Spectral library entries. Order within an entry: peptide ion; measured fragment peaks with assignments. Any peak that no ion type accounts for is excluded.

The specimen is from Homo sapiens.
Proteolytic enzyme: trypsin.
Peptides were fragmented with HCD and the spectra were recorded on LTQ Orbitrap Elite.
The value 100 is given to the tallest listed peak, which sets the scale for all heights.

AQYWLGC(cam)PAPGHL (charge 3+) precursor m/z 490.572
<peaks>
(133.043,44) = immonium C(cam)
(136.075,64) = immonium Y
(159.091,11) = immonium W
(183.075,9) = b2-NH3
(200.103,34) = b2
(269.161,34) = y2
(292.139,26) = int(PGH)
(296.165,7) = y6^2
(326.182,12) = y3
(363.167,16) = b3
(423.235,100) = y4
(549.243,7) = b4
(591.324,29) = y6
(719.354,12) = b6
</peaks>
Certainty: firm

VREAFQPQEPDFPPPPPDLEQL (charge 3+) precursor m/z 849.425
<peaks>
(120.080,47) = b2-NH3^2
(132.102,16) = y1
(213.087,18) = int(PD)
(226.119,22) = int(QP)
(240.097,13) = int(QE-H2O)
(242.150,44) = y2-H2O
(243.133,41) = y2-NH3
(258.107,13) = int(QE)
(260.161,22) = y2
(310.139,15) = int(PPD)
(355.161,41) = int(PQE)
(360.154,7) = int(PDF)
(407.191,14) = int(PPPD)
(423.224,8) = int(PPDL)
(504.242,15) = int(PPPPD)
(520.277,10) = int(PPPDL)
(543.267,12) = b9^2
(552.264,22) = int(PPDLE)
(583.276,8) = b10-NH3^2
(601.297,34) = int(PPPPPD)
(603.325,20) = b5
(649.318,21) = b11^2
(703.387,16) = a6
(722.846,10) = b12^2
(731.384,100) = b6
(794.395,8) = y7-NH3
(811.410,25) = y7
(843.421,31) = p-H2O^3
(908.457,23) = y8
(956.491,16) = b8
(1005.519,25) = y9
(1057.544,11) = a9
(1085.540,64) = b9
(1102.574,12) = y10
(1297.617,57) = b11
(1416.698,9) = a12
(1444.689,49) = b12
(1541.735,8) = b13
</peaks>
Certainty: firm

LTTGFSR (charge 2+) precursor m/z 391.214
<peaks>
(120.080,56) = immonium F
(131.081,8) = int(TG-CO)
(141.066,4) = int(TG-H2O)
(158.092,3) = y1-NH3
(159.076,6) = int(TG)
(175.119,21) = y1
(187.144,40) = a2
(197.128,24) = b2-H2O
(215.139,14) = b2
(245.125,12) = y2-NH3
(262.149,5) = y2
(409.220,9) = y3
(466.240,34) = y4
(549.274,8) = y5-H2O
(550.267,3) = y5-NH3
(567.288,100) = y5
(650.322,4) = y6-H2O
(668.336,59) = y6
</peaks>
Certainty: firm